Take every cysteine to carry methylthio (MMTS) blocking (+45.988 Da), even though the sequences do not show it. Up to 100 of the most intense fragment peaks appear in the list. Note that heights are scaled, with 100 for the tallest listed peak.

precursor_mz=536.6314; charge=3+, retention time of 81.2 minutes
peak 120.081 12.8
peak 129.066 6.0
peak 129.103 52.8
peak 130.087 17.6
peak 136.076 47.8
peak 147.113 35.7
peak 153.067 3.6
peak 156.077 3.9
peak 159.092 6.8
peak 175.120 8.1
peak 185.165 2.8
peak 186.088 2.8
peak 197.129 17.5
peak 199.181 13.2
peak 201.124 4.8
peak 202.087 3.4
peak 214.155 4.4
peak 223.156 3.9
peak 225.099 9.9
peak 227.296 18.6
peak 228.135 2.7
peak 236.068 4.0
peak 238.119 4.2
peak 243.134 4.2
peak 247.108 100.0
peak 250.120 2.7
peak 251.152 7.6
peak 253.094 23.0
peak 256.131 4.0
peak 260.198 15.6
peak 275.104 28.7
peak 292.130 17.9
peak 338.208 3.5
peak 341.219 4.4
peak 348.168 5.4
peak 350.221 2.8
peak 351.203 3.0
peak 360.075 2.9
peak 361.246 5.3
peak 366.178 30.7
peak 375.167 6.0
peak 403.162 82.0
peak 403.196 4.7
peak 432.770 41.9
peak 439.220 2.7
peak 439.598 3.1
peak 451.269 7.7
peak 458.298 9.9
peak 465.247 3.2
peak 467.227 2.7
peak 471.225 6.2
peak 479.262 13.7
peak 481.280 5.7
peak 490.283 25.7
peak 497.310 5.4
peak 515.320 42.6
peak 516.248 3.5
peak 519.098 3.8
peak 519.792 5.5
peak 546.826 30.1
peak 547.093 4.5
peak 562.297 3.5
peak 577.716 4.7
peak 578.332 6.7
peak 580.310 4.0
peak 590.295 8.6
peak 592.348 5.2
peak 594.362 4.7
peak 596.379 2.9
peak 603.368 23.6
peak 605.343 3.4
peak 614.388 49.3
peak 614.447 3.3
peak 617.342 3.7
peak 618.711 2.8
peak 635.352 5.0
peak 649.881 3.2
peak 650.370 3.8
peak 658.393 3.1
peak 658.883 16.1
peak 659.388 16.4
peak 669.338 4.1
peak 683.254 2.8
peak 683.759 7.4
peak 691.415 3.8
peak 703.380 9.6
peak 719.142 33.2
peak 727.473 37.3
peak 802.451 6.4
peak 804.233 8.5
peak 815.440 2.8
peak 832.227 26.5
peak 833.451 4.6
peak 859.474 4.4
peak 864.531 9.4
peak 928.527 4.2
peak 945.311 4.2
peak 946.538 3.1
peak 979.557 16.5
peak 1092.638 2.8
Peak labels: 129.10 (y1-18), 130.09 (y1-17), 136.08 (imm Y), 147.11 (y1), 223.16 (HL-28 internal), 225.10 (DH-28 internal), 238.12 (GPT-18 internal), 247.11 (a2), 251.15 (HL internal), 253.09 (DH internal), 256.13 (GPT internal), 260.20 (y2), 275.10 (b2), 292.13 (YQ internal), 350.22 (HLV internal), 361.25 (y3), 366.18 (IDH internal), 375.17 (a3), 403.16 (b3), 432.77 (y8(2+)), 458.30 (y4), 465.25 (DHLV internal), 479.26 (IIDH internal), 481.28 (y9-18(2+)), 490.28 (y9(2+)), 497.31 (y5-18), 515.32 (y5), 516.25 (b4), 546.83 (y10(2+)), 594.36 (y11-18(2+)), 596.38 (y6-18), 603.37 (y11(2+)), 614.39 (y6), 658.39 (y12-18(2+)), 658.88 (y12-17(2+)), 659.39 (y12-17(2+) M+1), 727.47 (y7), 864.53 (y8), 979.56 (y9), 1092.64 (y10)
Peptide matches: {"(-18.01)-EYQIIDHLVGPTLK": "75%"}
Observed mass: 1606.872 Da

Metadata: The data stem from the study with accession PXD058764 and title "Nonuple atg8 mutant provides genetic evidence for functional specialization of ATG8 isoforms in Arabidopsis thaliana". The sample was prepared from Arabidopsis thaliana. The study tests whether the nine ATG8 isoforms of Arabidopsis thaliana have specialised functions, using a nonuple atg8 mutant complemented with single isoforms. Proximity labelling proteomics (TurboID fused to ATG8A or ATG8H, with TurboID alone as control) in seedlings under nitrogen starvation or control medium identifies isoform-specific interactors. Sample conditions: strain: Col-0; material: seedlings, 7-day-old; extract: streptavidin pull-down of biotinylated proteins, on-bead trypsin digest. For digestion, trypsin was used. Acquisition details: instrument Orbitrap Exploris 480, fragmentation HCD.